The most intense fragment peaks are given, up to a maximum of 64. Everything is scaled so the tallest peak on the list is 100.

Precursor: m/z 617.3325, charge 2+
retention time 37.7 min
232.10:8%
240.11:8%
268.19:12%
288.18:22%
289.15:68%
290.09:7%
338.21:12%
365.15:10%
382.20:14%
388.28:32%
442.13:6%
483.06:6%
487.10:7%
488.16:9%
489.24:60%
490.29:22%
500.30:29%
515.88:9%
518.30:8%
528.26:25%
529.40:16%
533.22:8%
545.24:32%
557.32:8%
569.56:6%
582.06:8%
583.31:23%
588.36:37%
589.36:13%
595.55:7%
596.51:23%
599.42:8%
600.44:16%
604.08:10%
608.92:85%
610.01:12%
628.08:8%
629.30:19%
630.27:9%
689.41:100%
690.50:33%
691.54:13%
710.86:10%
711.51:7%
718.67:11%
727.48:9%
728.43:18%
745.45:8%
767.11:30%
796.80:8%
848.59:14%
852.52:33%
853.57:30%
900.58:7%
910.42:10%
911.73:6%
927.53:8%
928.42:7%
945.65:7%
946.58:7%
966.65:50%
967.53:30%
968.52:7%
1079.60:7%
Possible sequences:
1. GPINYTVTVGGR (prob. 99%)
Modifications: none; Elemental formula: C54H88N16O17; Explained intensity: 56%; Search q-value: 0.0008; Precursor neutral mass: 1232.650 Da; Cleavage: one end was not made by the enzyme; Order not fixed by the main ion series: G1-P2, G11-R12
Identified fragments: 232.10 y2+; 240.11 a3+; 268.19 b3+; 289.15 y3+; 365.15 b4-NH3+; 382.20 b4+; 388.28 y4+; 489.24 y5+; 490.29 y5+ M+1; 528.26 b5-NH3+; 545.24 b5+; 588.36 y6+; 589.36 y6+ M+1; 629.30 b6-NH3+; 630.27 b6-NH3+ M+1; 689.41 y7+; 690.50 y7+ M+1; 727.48 b7-H2O+; 728.43 b7-NH3+; 745.45 b7+; 852.52 y8+; 927.53 b9-H2O+; 945.65 b9+; 966.65 y9+; 967.53 y9+ M+1; 1079.60 y10+

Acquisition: This sample is of Cutibacterium granulosum DSM 20700 origin. The proteins were cleaved with trypsin. Spectra from Orbitrap Fusion Lumos, fragmentation method CID. MS2 resolution: low (0.5 m/z tolerance).